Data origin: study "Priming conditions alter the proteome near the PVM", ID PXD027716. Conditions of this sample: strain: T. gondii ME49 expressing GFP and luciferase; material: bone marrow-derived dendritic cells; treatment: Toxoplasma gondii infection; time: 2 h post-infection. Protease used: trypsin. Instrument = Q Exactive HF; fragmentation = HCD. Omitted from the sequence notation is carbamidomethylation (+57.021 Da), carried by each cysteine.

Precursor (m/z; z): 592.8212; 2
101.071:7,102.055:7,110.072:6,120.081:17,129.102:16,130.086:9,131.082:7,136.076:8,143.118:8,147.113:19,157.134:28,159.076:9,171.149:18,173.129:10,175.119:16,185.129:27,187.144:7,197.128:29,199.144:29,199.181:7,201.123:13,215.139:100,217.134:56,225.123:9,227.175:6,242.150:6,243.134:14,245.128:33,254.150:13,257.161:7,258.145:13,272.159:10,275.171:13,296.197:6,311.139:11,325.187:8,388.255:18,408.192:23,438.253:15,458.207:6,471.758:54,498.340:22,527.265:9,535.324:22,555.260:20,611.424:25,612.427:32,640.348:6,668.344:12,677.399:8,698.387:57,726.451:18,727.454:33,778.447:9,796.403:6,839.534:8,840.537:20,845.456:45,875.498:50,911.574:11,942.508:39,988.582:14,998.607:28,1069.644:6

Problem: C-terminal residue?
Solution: K, that is, lysine.

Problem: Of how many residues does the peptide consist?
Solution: Residues: 9.

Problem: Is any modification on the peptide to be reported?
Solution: No, nothing to report.

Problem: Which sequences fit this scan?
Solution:
1. ELPFYFLQK, probability 99%

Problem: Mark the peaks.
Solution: a_2 = 215.14, y_5 = 698.39, y_7++ = 471.76, y_6 = 845.46, y_7 = 942.51, internal PFY = 408.19, y_4 = 535.32, internal PFYF = 555.26, y_1 = 147.11, y_3 = 388.26, immonium F = 120.08, y_1-H2O = 129.10, b_2 = 243.13, y_2-NH3 = 258.15, y_2 = 275.17, internal PFYFL = 668.34, y_1-NH3 = 130.09, b_2-H2O = 225.12, immonium Y = 136.08, a_1 = 102.06, immonium Q = 101.07, y_2-H2O = 257.16, internal FYF = 458.21, internal PFYFLQ = 796.40
Looks chimeric with: LASALDLPLLR (2+), giving y_1 = 175.12, b_2 = 185.13, b_3 = 272.16, y_4 = 498.34, y_5 = 611.42, y_6 = 726.45, y_7 = 839.53